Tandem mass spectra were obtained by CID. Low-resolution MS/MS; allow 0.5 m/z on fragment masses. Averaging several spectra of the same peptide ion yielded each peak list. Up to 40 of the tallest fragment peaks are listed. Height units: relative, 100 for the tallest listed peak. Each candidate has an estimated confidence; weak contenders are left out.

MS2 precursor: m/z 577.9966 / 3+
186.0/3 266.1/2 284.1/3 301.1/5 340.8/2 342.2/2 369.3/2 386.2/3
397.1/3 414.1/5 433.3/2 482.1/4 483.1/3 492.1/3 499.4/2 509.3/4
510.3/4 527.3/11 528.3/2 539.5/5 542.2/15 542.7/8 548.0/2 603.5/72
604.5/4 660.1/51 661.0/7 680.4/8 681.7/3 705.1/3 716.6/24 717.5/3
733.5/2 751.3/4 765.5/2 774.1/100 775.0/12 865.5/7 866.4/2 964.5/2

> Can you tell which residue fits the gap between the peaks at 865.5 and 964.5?
Here the gap is 99.0, a match for valine (V) with its residue mass of 99.1.

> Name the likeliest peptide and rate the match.
GQDLIGALVNAPLSVHK
Probability: 0.99
Runners-up: none close

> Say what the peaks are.
  186.0 b2
  266.1 y2-H2O
  284.1 y2
  301.1 b3
  386.2 a4
  397.1 b4-NH3
  414.1 b4
  433.3 y8++
  509.3 b5-H2O
  539.5 y10++
  603.5 y12++
  660.1 y13++
  680.4 y6
  716.6 y14++
  774.1 y15++
  865.5 y8
  866.4 y8 M+1
  964.5 y9

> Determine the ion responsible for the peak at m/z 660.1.
m/z 660.1 is labelled y13++, which refers to the last 13 residues (IGALVNAPLSVHK), charge 2+.

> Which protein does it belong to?
Putative leucine--tRNA ligase, cytoplasmic (lrs1, Q10490), residues 382 to 398.

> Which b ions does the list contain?
b2, b3 and b4.